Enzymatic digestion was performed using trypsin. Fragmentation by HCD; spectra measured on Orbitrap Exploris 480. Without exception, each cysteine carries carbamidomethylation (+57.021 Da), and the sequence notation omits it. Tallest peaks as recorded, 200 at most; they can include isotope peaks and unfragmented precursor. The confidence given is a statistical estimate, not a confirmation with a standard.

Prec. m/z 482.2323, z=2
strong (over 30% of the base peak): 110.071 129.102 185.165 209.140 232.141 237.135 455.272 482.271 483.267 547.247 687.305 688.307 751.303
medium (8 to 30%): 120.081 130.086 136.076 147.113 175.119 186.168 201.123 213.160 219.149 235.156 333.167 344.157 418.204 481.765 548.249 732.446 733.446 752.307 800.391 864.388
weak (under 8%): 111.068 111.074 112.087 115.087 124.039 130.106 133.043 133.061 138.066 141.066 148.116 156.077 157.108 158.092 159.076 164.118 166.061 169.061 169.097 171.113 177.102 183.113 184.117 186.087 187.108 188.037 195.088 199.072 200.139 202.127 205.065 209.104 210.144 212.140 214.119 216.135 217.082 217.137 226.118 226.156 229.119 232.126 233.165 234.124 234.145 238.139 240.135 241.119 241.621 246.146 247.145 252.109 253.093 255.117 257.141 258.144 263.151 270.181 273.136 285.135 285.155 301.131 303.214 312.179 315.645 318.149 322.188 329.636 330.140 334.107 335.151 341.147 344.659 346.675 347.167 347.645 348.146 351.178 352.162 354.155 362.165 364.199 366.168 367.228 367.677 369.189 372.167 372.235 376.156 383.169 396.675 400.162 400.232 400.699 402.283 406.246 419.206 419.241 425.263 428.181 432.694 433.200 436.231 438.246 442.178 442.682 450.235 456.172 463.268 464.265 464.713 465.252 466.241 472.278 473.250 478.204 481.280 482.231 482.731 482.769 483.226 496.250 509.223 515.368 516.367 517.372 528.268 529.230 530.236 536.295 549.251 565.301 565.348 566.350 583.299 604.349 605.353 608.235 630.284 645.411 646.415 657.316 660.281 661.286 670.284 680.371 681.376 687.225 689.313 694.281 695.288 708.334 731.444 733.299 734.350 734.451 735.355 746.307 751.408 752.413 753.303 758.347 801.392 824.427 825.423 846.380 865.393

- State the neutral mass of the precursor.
  Taking the proton mass 1.00728 off the m/z and then multiplying by 2 gives 962.450 Da.

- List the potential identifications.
  VLGM(ox)EADGR
ID confidence: 0.99

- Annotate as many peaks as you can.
  112.087: immonium R-NH3
157.108: y1-H2O
158.092: y1-NH3
175.119: y1
185.165: a2
186.168: a2 isotope
213.160: b2
232.141: y2
270.181: b3
315.645: y6-CH4SO++
318.149: LGM(ox) internal
330.140: y3-NH3
334.107: GM(ox)E internal
344.157: y7-CH4SO++
344.659: y7-CH4SO++ isotope
347.167: y3
347.645: y6++
348.146: y6++ isotope
376.156: y7++
400.699: y8-CH4SO++
418.204: y4
419.206: y4 isotope
432.694: y8++
433.200: y8++ isotope
450.235: parent-CH4SO++
482.231: parent++
482.731: parent++ isotope
547.247: y5
548.249: y5 isotope
549.251: y5 2nd isotope
630.284: y6-CH4SO
687.305: y7-CH4SO
688.307: y7-CH4SO isotope
689.313: y7-CH4SO 2nd isotope
694.281: y6
695.288: y6 isotope
733.299: y7-H2O
751.303: y7
752.307: y7 isotope
753.303: y7 2nd isotope
800.391: y8-CH4SO
801.392: y8-CH4SO isotope
846.380: y8-H2O
864.388: y8
865.393: y8 isotope